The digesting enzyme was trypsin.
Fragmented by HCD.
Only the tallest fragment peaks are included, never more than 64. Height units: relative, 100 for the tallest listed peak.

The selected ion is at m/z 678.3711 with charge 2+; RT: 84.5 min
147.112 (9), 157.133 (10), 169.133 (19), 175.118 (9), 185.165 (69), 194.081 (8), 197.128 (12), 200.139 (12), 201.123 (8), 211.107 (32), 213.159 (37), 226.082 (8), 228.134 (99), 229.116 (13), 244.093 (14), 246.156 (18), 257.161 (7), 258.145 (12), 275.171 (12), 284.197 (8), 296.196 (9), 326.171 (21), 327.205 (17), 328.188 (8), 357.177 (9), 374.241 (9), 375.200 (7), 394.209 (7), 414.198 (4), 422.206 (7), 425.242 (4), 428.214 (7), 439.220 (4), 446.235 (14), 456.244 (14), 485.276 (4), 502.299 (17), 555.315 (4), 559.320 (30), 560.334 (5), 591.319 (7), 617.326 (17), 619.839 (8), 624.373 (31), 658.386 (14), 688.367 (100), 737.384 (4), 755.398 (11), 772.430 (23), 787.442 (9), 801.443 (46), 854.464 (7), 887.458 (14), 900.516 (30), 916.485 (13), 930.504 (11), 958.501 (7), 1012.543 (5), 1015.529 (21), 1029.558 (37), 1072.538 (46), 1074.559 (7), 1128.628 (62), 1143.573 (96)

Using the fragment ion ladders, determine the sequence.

The precursor sits at m/z 678.3711 with charge 2+, so the neutral mass is 1354.728 Da.

Beginning at water plus a proton (19.018), read the y ions from the C-terminus:
y1 175.118: +156.100 = R
y2 246.156: +71.038 = A
y3 375.200: +129.044 = E
y4 446.235: +71.035 = A
y5 559.320: +113.085 = L/I
y6 658.386: +99.066 = V
y7 772.430: +114.044 = N
y8 887.458: +115.028 = perhaps D
y9 958.501: +71.043 = A
y? 1072.538: +114.037 = perhaps N, or G + G
y? 1143.573: +71.035 = A
Intact peptide (MH+) less the final y ion: 212.16 = maybe L/I + V; order not shown

The b series is read from the N-terminus and starts from a proton (1.007):
b2 213.159: +212.152 = maybe L/I + V; order not shown
b3 284.197: +71.038 = A

These singly charged ions give only part of the sequence: (212.152 Da)A(114.037 Da)A(115.028 Da)NVLAEAR. Mass does not tell L from I, so L stands for either.

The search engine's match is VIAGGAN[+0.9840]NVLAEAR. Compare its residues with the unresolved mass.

212.152 = VI (calculated 212.152)
114.037 = GG (calculated 114.043)
115.028 = N[+0.9840] (calculated 115.027)
Peptide mass: 1354.720 Da (calculated).

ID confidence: 90%
Fragment assignments:
y1	175.118
a2	185.165
b2	213.159
GAN[+0.9840] internal	244.093
y2	246.156
b3	284.197
NVL internal	327.205
y3	375.200
y4	446.235
y5	559.320
y6	658.386
y7-NH3	755.398
y7	772.430
y8	887.458
y9	958.501
y11	1072.538
y12	1143.573